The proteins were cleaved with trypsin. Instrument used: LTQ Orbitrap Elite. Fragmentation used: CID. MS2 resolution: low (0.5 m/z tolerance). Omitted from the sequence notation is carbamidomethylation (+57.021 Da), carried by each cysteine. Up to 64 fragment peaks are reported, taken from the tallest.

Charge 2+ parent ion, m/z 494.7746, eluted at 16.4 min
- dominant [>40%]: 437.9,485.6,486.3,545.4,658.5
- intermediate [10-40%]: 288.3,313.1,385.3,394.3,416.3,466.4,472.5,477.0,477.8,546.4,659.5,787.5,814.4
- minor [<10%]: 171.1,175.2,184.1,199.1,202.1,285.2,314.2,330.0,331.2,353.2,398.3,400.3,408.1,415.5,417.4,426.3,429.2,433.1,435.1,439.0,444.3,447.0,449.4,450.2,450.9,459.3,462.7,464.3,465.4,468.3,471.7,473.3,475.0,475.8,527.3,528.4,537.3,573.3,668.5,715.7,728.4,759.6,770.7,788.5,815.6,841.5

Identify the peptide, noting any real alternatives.
GGSEIEKLR - confident

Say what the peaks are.
175.2 -> y1, 184.1 -> b3-H2O, 202.1 -> b3, 288.3 -> y2, 313.1 -> b4-H2O, 330.0 -> y5²⁺, 331.2 -> b4, 385.3 -> y6-H2O²⁺, 394.3 -> y6²⁺, 398.3 -> y3-H2O, 416.3 -> y3, 417.4 -> y3 13C, 426.3 -> b5-H2O, 437.9 -> y7²⁺, 444.3 -> b5, 466.4 -> y8²⁺, 485.6 -> precursor-H2O²⁺, 527.3 -> y4-H2O, 528.4 -> y4-NH3, 545.4 -> y4, 546.4 -> y4 13C, 573.3 -> b6, 658.5 -> y5, 659.5 -> y5 13C, 787.5 -> y6, 788.5 -> y6 13C, 814.4 -> b8, 815.6 -> b8 13C